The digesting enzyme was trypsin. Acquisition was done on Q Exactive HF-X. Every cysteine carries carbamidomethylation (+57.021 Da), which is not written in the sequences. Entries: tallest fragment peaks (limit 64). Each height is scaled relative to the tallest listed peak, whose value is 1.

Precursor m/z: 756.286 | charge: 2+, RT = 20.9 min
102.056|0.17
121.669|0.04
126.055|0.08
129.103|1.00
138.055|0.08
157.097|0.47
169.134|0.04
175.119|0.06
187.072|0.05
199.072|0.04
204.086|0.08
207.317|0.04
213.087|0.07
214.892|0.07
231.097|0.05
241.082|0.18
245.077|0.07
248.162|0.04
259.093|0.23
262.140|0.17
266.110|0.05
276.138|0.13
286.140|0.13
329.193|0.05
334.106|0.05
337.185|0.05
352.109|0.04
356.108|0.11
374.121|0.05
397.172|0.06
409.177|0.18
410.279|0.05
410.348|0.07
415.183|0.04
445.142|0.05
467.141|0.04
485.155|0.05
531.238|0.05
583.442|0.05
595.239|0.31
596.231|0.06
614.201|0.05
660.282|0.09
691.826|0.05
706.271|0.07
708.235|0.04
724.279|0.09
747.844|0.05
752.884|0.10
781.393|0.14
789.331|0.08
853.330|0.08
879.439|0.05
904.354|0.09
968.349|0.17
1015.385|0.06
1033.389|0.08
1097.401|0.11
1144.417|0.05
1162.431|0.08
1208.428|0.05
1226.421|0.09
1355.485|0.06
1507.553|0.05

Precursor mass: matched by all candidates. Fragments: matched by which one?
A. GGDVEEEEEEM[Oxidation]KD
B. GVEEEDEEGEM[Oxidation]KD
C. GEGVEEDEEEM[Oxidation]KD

B (GVEEEDEEGEM[Oxidation]KD). b and y ions with a match: 2 for A, 12 for B and 3 for C.

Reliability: 99%
Peak assignments:
102.056	imm(E)
129.103	a2
157.097	b2
187.072	int(EG)
231.097	int(EE-28)
241.082	int(EE-18)
245.077	int(ED)
259.093	int(EE)
262.140	y2
276.138	int(M[Oxidation]K)
286.140	b3
334.106	int(GEM[Oxidation])
356.108	int(EED-18)
374.121	int(EED)
397.172	b4-18
409.177	y3
415.183	b4
531.238	y5-64
595.239	y5
660.282	y6-64
706.271	y6-18
724.279	y6
789.331	y7-64
853.330	y7
904.354	y8-64
968.349	y8
1097.401	y9
1208.428	y10-18
1226.421	y10
1355.485	y11